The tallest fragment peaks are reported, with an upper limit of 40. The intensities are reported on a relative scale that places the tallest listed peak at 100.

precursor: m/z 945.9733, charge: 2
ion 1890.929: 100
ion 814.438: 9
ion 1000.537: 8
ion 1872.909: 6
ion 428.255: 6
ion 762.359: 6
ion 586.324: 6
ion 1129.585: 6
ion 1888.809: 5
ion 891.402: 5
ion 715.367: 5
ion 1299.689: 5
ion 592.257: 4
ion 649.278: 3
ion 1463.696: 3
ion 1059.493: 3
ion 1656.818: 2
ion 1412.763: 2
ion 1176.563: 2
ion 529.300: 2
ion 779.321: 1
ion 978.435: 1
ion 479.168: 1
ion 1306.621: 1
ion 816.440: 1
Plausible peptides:
- YADELGIESVVEGTPVGR, probability 99%
PTMs: none
Molecular formula: C82H131N21O30
Calculated mass: 1889.9371 Da
Error: -2.7 ppm
Explained intensity: 92%
Backbone bonds with an ion: 12 of 17
Protein match: N-acetyltransferase domain-containing protein (PDIGIT_LOCUS15266, A0A9W4XSK8)
Location: 236-253
Fragment ions: 428.255 (y4) | 529.300 (y5 +T) | 586.324 (y6 +G) | 715.367 (y7 +E) | 814.438 (y8 +V) | 1000.537 (y10 +SV) | 1129.585 (y11 +E) | 1299.689 (y13 +GI) | 1412.763 (y14 +L) | 1656.818 (y16 +DE) | 479.168 (b4) | 592.257 (b5 +L) | 649.278 (b6 +G) | 762.359 (b7 +I) | 891.402 (b8 +E) | 978.435 (b9 +S) | 1176.563 (b11 +VV) | 1463.696 (b14 +EGT) | 1059.493 (b10-H2O) | 1890.929 (prec)

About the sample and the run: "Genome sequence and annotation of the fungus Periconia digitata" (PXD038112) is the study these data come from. Taxon: Periconia digitata. Proteomic data were generated to support genome annotation of the fungus Periconia digitata, grown in several liquid media. Mycelium proteins were extracted sequentially with different buffers and analysed by LC-MS/MS. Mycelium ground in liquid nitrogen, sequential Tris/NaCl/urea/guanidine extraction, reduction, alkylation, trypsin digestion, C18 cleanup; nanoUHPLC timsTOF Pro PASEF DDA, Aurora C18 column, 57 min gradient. The sample: strain: Y3 (CNCM I-4278); material: mycelium. The protein sample was treated with trypsin for digestion. Measurements were performed with timsTOF Pro as the instrument.